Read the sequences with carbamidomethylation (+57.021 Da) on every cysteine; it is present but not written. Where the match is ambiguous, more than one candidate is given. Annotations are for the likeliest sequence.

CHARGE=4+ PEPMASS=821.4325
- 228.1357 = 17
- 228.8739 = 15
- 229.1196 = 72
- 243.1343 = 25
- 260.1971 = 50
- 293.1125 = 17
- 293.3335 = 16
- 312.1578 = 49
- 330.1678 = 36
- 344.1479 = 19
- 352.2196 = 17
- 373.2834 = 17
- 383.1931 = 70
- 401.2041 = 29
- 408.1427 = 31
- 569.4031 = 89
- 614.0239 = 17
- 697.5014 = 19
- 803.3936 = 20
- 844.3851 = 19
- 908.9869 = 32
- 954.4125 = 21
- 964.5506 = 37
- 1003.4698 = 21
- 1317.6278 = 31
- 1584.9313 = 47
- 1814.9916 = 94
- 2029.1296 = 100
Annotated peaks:
260.1971	y(2) +LK
373.2834	y(3) +L
569.4031	y(5) +PV
697.5014	y(6) +K
1584.9313	y(14)
1814.9916	y(16) +DD
964.5506	y(17)²⁺ +L
2029.1296	y(18) +T
229.1196	b(2) +DL
330.1678	b(3) +T
401.2041	b(4) +A
312.1578	b(3)-H2O
383.1931	b(4)-H2O
228.1357	internal NL
243.1343	internal LE
293.1125	internal YE
344.1479	internal LDD
408.1427	internal YED
Possible sequences:
- DLTALYEDYGITLDDLEASLM[Oxidation]NLKPVLLK: 0.90
Mods: oxidation on M21; Molecular formula: C148H240N32O49S; Backbone bonds with an ion: 11 of 28; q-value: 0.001; Protein: Apolipoprotein Bb, tandem duplicate 1 isoform X1 (apobb.1, A0A8M2B7H0); Protein positions: 1996-2024

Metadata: Source organism: Danio rerio. Conditions of this sample: material: regenerating mandible tissue. Digestion: trypsin. Source instrument: Q Exactive HF. The peak lists were processed by MaxQuant, which moves fragments of known charge to their 1+ m/z.